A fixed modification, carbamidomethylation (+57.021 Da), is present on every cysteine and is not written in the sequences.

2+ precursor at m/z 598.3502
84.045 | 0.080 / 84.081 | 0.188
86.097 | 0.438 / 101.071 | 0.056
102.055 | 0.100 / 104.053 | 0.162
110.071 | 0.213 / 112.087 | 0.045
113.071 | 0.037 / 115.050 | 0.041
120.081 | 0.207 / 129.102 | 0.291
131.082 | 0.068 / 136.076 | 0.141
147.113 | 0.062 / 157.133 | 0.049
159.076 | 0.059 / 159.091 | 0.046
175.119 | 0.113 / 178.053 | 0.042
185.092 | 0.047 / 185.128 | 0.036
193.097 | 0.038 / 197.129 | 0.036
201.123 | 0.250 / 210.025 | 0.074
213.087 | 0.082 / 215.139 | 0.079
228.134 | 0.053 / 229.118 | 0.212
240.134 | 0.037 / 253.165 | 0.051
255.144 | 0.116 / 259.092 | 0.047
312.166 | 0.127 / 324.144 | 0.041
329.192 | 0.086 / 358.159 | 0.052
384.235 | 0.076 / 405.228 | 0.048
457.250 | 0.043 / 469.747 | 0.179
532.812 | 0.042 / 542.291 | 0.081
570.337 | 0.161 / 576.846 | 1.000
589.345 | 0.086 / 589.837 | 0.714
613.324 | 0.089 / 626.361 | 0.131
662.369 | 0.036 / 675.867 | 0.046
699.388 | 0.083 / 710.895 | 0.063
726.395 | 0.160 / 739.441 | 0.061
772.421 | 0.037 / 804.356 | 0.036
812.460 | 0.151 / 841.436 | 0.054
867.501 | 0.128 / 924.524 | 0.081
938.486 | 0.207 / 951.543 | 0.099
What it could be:
1. (carb)-AIRLELQGPR [0.80]
2. something else [0.20]
Observed mass: 1194.686 Da
Assignments:
84.05: E-18 immonium
86.10: L/I immonium
101.07: Q immonium
102.06: E immonium
112.09: R-17 immonium
115.05: b1
175.12: y1
228.13: b2
255.14: y2-17
312.17: y3-17
329.19: y3
384.24: b3
457.25: y4
532.81: y9-17^2
570.34: y5
589.35: p-18^2
589.84: p-17^2
626.36: b5
739.44: b6
812.46: y7
867.50: b7
924.52: b8
951.54: y8-17

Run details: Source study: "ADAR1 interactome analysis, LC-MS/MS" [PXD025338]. Sample origin: Homo sapiens. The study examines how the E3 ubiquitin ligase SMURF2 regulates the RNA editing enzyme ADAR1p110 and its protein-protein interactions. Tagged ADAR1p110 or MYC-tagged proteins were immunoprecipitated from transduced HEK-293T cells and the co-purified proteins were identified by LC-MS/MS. Sample details: strain: HEK-293T; material: cells. Protein digestion was performed with trypsin. Acquisition: HCD on Q Exactive.